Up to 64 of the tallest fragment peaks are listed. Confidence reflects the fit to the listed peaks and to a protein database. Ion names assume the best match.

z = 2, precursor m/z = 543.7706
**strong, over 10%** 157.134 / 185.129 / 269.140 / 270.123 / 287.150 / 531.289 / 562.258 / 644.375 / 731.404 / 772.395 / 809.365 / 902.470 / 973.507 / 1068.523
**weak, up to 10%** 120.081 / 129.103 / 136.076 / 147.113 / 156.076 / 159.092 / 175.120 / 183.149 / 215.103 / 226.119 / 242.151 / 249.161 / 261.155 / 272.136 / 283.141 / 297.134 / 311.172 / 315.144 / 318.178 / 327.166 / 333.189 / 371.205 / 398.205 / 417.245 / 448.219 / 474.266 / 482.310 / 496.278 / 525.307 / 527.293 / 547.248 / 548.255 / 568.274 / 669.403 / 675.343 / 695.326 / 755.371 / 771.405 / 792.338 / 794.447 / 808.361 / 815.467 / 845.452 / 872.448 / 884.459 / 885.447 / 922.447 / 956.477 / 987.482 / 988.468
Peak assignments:
mz,ion
159.092,immonium W
175.120,y1
287.150,a2
297.134,b2-H2O
315.144,b2
333.189,y3
448.219,y4
562.258,y5
675.343,y6
755.371,y7-NH3
772.395,y7
808.361,b7-NH3
Leading candidate: QWPLNDASR
Probability correct: 99%
Alternatives: none in contention
Modifications: none
Chemical formula: C47H71N15O15
Calculated monoisotopic mass: 1085.5254 Da
Error: +1.1 ppm
Share of listed intensity explained: 35%
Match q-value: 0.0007
Measured neutral mass: 1085.527 Da

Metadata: Organisms in this study: Spodoptera frugiperda and Trichoplusia ni. Sample conditions: strain: High Five; material: cells; extract: tryptic peptides, high pH reversed-phase prefractionated; method: MaxQuant Andromeda peak list, HCD FTMS. Digestion enzyme: trypsin. Note that fragments of known charge are reported as if singly charged.